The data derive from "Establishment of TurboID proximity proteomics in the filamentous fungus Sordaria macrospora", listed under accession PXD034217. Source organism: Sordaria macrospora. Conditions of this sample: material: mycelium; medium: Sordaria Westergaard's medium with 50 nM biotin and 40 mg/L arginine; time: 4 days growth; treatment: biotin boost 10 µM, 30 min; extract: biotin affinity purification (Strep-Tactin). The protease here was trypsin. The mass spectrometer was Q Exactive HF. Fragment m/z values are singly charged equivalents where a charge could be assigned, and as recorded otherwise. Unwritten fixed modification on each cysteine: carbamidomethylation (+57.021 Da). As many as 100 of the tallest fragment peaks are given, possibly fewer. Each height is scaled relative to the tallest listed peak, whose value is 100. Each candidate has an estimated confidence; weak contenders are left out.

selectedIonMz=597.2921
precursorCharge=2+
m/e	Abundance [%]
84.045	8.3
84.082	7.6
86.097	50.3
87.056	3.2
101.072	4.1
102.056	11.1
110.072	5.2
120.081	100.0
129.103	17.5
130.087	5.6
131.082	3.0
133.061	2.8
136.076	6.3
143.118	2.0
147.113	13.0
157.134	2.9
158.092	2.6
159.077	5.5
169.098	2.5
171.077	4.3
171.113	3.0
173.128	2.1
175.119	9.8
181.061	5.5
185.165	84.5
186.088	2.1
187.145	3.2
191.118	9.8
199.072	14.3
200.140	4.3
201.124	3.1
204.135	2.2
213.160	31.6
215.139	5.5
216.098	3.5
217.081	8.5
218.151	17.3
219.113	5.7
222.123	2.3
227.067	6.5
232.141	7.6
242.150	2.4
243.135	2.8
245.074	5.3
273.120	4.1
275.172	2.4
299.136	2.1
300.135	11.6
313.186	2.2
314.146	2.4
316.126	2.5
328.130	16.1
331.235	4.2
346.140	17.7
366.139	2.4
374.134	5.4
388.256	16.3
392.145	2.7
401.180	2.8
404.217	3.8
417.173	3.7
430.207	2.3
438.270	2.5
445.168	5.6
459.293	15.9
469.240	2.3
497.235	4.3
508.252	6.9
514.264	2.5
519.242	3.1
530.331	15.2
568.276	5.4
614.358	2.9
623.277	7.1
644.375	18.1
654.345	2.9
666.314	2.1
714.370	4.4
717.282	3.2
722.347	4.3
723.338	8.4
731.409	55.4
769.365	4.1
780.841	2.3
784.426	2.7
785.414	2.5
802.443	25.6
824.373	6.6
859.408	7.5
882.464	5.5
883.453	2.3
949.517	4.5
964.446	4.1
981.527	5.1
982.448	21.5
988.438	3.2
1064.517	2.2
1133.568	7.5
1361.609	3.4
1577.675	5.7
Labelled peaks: y1 +K = 147.11, y2 +A = 218.15, y3 +L = 331.24, y4 +G = 388.26, y5 +A = 459.29, y6 +A = 530.33, y7 +N = 644.38, y8 +S = 731.41, y9 +A = 802.44, y10 +F = 949.52, b2 +ES(fo) = 245.07, b3 +F = 392.15, y1-H2O = 129.10, y1-NH3 = 130.09, y2-H2O = 200.14, y2-NH3 = 201.12, y9-H2O = 784.43, y9-NH3 = 785.41, b2-H2O = 227.07, b3-H2O = 374.13, b7-H2O = 717.28, a1 = 102.06, a2 = 217.08, int(AS-CO) = 131.08, int(GL-CO) = 143.12, int(NA-CO) = 158.09, int(AS) = 159.08, int(GL) = 171.11, int(NA) = 186.09, int(FA-CO) = 191.12, int(FA) = 219.11, int(AGL) = 242.15, int(ASN) = 273.12, int(AAGL) = 313.19, int(NAAG) = 314.15, E-H2O immonium = 84.05, K-NH3 immonium = 84.08, L/I immonium = 86.10, N immonium = 87.06, F immonium = 120.08
Hits:
1) ES(fo)FASNAAGLAK - 65%
2) (fo)-ESFASNAAGLAK - 20%
The site of the modification is ambiguous.
Species: Sordaria macrospora; Precursor neutral mass: 1192.570 Da